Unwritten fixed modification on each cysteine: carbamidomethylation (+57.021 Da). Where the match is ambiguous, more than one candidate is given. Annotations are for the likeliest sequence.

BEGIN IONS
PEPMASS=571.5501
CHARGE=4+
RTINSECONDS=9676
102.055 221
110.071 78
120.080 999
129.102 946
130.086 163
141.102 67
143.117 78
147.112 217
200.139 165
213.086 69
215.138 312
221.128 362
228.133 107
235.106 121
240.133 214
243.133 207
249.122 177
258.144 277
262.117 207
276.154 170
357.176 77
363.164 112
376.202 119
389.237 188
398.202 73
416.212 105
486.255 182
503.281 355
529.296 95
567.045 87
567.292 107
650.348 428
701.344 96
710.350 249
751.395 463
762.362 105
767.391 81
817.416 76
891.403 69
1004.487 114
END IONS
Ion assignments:
y1	147.11
y2	276.15
y3	389.24
y4	503.28
y5	650.35
y6	751.40
y6(2+)	376.20
b2	243.13
b4	486.26
b6	762.36
b7	891.40
b8	1004.49
b12(2+)	710.35
b14(2+)	817.42
y1-H2O	129.10
y1-NH3	130.09
y2-H2O	258.14
b12-H2O(2+)	701.34
a2	215.14
p-H2O(4+)	567.05
p-NH3(4+)	567.29
internal-NL-CO	200.14
internal-TF-CO	221.13
internal-NL	228.13
internal-TF	249.12
internal-FN	262.12
internal-NLE	357.18
internal-TFN	363.16
internal-KETG	416.21
E immonium	102.06
F immonium	120.08
ID: LEKDFEELKETGITFNLEK
Confidence: confident, 99%
Other possibilities: none found
Mods: none | Theoretical neutral mass: 2282.1682 Da | Error: +1.4 ppm | Share of listed intensity explained: 89% | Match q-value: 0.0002 | Measured neutral mass: 2282.171 Da | Residues the ladder does not order: L1-E2, K3-D4, F5-E6, K9-G12

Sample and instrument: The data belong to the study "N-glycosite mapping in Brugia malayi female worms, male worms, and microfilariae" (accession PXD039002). The sample was prepared from Brugia malayi. Sample details: material: whole worms; time: adult male; treatment: PNGase F deglycosylation in 18O water; extract: total tryptic peptides (no enrichment). Protein digestion was performed with trypsin. Instrument used: Q Exactive.